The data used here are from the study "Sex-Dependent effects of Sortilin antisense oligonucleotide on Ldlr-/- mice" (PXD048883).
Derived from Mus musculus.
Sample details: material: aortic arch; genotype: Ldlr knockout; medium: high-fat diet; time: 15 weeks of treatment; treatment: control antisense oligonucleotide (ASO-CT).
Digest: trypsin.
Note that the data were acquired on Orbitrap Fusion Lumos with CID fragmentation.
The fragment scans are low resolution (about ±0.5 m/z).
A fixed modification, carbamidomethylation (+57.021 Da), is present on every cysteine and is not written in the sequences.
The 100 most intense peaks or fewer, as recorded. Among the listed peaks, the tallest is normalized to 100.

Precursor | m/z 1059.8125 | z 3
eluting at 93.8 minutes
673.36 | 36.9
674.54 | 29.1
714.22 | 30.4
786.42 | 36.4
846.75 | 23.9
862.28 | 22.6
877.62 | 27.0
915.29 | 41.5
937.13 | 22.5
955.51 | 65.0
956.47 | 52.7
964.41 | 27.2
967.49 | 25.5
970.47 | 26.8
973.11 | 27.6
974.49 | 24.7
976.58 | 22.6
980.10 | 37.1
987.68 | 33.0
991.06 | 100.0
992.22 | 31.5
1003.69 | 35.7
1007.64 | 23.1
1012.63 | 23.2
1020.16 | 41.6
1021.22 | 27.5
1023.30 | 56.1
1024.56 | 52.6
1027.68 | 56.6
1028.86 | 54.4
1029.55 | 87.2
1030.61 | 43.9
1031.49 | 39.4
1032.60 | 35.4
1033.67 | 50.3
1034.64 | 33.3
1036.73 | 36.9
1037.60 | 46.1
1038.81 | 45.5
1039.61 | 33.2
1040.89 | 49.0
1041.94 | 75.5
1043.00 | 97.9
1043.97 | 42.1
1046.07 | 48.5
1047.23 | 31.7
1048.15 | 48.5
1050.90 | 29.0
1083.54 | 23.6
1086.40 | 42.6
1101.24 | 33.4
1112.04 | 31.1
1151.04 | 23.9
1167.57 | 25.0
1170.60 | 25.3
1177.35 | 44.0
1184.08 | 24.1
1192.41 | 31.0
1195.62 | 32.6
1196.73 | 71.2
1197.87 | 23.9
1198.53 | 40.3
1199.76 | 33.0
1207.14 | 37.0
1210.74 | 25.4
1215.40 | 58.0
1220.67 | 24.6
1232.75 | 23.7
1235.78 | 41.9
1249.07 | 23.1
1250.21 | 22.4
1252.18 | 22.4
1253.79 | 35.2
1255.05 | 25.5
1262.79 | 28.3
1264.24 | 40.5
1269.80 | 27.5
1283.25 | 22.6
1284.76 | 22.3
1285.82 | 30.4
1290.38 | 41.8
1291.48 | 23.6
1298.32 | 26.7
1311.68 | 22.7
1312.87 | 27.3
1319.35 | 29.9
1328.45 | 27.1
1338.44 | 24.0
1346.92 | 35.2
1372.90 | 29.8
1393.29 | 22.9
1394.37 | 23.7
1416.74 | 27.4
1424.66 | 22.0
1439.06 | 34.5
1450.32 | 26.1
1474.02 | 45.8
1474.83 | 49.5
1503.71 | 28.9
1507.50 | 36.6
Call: IDQIEDLQDQLEDMM(ox)EDANEIQEALGR, 0.45; alternatively IDQIEDLQDQLEDM(ox)MEDANEIQEALGR, 0.45
Positional isomers that this scan does not fully resolve.
Protein match: Charged multivesicular body protein 5 (Chmp5, Q9D7S9) | Protein's organism: Mus musculus | Observed mass: 3176.416 Da
Fragment matches (best match): y6 673.36, b6 714.22, y7 786.42, b8 955.51, b16-H2O++ 973.11, y9 1029.55, y9 M+1 1030.61, y10-NH3 1083.54, y19++ 1112.04, b20++ 1196.73, b10 1198.53, y21++ 1232.75, y22++ 1290.38, b11 1311.68, b25++ 1474.02